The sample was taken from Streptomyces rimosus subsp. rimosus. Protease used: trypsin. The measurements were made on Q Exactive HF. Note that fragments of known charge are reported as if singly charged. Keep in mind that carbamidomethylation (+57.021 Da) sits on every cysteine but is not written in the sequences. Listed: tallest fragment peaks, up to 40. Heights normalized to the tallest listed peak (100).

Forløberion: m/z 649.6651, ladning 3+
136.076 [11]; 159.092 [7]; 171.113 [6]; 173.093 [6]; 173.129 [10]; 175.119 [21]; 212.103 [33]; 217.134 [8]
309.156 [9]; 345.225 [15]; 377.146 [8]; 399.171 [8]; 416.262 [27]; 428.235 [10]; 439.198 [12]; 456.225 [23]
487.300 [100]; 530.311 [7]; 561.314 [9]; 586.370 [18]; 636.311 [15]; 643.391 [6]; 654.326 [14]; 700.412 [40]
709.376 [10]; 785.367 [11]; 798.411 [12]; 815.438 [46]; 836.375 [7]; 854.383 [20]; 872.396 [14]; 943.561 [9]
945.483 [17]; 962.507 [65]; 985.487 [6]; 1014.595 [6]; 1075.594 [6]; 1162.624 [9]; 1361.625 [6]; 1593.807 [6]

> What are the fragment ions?
| m/z | ion |
|---|---|
| 175.119 | y1 +R |
| 345.225 | y3 +GL |
| 416.262 | y4 +A |
| 487.300 | y5 +A |
| 586.370 | y6 +V |
| 700.412 | y7 +N |
| 815.438 | y8 +D |
| 962.507 | y9 +F |
| 1075.594 | y10 +I |
| 1162.624 | y11 +S |
| 212.103 | b2 +PN |
| 309.156 | b3 +P |
| 456.225 | b4 +F |
| 654.326 | b6 +PT |
| 785.367 | b7 +M |
| 872.396 | b8 +S |
| 985.487 | b9 +I |
| 1361.625 | b12 +FDN |
| 798.411 | y8-NH3 |
| 945.483 | y9-NH3 |
| 439.198 | b4-NH3 |
| 636.311 | b6-H2O |
| 854.383 | b8-H2O |
| 171.113 | internal VA |
| 377.146 | internal FDN |

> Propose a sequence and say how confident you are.
* PNPFPTMSIFDNVAAGLR (99%)

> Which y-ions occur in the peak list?
y1, y3, y4, y5, y6, y7, y8, y9, y10 and y11.

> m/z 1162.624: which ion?
Peak at m/z 1162.624, assigned y11: the last 11 residues (SIFDNVAAGLR), charge 1+.

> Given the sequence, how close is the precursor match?
Against the calculated m/z of 649.6646, the error is +0.7 ppm.